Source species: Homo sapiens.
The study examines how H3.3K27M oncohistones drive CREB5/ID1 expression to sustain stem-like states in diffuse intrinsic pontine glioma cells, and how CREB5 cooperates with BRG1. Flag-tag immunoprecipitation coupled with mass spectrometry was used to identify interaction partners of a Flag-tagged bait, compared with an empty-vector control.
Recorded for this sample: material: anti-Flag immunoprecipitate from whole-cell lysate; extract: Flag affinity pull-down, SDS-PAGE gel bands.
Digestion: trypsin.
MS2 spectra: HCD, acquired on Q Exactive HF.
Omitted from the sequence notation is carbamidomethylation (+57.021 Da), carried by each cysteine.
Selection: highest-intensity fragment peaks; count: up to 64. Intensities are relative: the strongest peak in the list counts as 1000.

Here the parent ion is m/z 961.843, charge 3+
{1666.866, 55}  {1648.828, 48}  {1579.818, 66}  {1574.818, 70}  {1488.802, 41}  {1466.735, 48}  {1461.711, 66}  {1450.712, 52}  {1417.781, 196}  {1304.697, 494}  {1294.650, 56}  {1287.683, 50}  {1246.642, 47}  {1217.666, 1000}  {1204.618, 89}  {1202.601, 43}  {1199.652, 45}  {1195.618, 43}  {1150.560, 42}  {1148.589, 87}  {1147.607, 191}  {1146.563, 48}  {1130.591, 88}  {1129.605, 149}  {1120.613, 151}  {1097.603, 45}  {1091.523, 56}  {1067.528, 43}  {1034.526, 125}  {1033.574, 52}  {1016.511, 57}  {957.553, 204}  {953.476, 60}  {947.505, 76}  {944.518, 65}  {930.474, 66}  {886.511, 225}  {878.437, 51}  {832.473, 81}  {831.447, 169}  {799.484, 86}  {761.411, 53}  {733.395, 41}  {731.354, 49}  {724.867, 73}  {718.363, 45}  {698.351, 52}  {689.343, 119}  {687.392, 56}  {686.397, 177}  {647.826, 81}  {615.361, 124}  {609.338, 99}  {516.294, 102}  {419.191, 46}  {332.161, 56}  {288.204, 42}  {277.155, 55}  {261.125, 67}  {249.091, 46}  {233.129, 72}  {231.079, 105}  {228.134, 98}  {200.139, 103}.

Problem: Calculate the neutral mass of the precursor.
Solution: First m/z − 1.00728, then × 3: 2882.507 Da.

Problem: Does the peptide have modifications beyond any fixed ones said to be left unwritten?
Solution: Yes. Modification(s): oxidation on M12.

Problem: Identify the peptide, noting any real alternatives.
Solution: NIAPHTVVDSIM[Oxidation]TALSPYASLAVNNIR, 0.99

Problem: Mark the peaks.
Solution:
mz,ion
288.204,y2
516.294,y4
615.361,y5
686.397,y6
799.484,y7
886.511,y8
957.553,y9
1120.613,y10
1217.666,y11
609.338,y11^2
1304.697,y12
1417.781,y13
1488.802,y14
228.134,b2
733.395,b7
832.473,b8
947.505,b9
1034.526,b10
1147.607,b11
1294.650,b12
647.826,b12^2
698.351,b13^2
1466.735,b14
1579.818,b15
1666.866,b16
1199.652,y11-H2O
1287.683,y12-NH3
930.474,b9-NH3
1016.511,b10-H2O
1129.605,b11-H2O
1130.591,b11-NH3
689.343,b13-H2O^2
724.867,b14-H2O^2
1648.828,b16-H2O
200.139,a2
231.079,int M[Oxidation]T-H2O
249.091,int M[Oxidation]T
261.125,int IM[Oxidation]
332.161,int PYA
419.191,int SPYA

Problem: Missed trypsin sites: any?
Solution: Zero.

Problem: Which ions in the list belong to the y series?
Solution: y2, y4, y5, y6, y7, y8, y9, y10, y11, y12, y13 and y14.